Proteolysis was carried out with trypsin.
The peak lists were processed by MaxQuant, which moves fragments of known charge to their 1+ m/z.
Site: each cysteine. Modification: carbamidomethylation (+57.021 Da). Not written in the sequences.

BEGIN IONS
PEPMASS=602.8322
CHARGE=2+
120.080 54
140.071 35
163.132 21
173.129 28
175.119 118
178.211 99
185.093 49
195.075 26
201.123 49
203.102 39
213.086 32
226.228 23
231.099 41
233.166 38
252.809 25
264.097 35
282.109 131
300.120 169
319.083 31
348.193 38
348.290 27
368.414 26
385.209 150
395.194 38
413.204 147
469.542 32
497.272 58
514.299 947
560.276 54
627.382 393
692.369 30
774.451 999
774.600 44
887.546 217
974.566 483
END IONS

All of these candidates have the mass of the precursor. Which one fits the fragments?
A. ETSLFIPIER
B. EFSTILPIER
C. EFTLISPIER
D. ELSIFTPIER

Chosen: A (ETSLFIPIER).

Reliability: secure, 99%
Peak identities: {"120.080": "immonium F", "173.129": "int. SL-CO", "175.119": "y1", "201.123": "int. SL", "203.102": "a2", "213.086": "b2-H2O", "231.099": "b2", "300.120": "b3-H2O", "348.193": "int. SLF", "413.204": "b4-H2O", "497.272": "y4-NH3", "514.299": "y4", "560.276": "b5-H2O", "627.382": "y5", "774.451": "y6", "974.566": "y8"}